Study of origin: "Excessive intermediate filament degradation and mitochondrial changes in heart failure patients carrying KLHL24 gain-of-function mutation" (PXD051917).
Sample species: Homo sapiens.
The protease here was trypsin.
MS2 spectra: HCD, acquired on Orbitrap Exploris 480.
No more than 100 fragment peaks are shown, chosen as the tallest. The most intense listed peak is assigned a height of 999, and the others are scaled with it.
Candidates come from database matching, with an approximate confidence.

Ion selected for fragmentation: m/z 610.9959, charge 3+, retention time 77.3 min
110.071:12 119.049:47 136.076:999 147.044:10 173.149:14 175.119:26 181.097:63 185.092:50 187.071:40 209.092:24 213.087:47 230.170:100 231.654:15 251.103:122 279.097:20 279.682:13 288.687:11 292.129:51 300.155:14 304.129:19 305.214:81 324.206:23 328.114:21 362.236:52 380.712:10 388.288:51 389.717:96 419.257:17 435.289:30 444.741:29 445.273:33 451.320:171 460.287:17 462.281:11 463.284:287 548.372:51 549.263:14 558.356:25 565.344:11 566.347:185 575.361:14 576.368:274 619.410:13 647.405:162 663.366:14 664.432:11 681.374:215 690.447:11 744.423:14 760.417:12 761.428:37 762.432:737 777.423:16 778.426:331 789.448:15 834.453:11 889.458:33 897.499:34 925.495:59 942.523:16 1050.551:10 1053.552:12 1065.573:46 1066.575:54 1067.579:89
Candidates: {"[TMTpro]-GTIADYQPDDK[TMTpro]": "firm"}
PTMs: a TMTpro tag on the N-terminus and a TMTpro tag on K11
Elemental formula: C68[13C]14H129N15[15N]4O27
Calculated mass: 1829.9656 Da
Error: +0.1 ppm
Bond coverage: 10 of 10
Source protein: Plakophilin-2 (PKP2, Q99959)
Organism: Homo sapiens
Neutral mass: 1829.966 Da
Identified fragments: immonium Y = 136.076; b(5) = 762.432; y(4) = 778.426; b(2) = 463.284; b(3) = 576.368; y(3) = 681.374; y(2) = 566.347; y(1) = 451.320; b(4) = 647.405; internal DY-CO = 251.103; y(4)++ = 389.717; intact tag = 305.214; b(6) = 925.495; b(1) = 362.236; internal YQ = 292.129; a(3) = 548.372; internal PD-CO = 185.092; internal PD = 213.087; internal AD = 187.071; a(6) = 897.499; y(5)-NH3 = 889.458; b(2)-H2O = 445.273; a(2) = 435.289; y(5)-H2O++ = 444.741; b(3)-H2O = 558.356; internal PDD = 328.114; internal DY = 279.097; y(3)-H2O = 663.366; b(5)-H2O = 744.423; internal IAD = 300.155; a(4) = 619.410; y(4)-H2O = 760.417; b(7) = 1053.552; y(4)-H2O++ = 380.712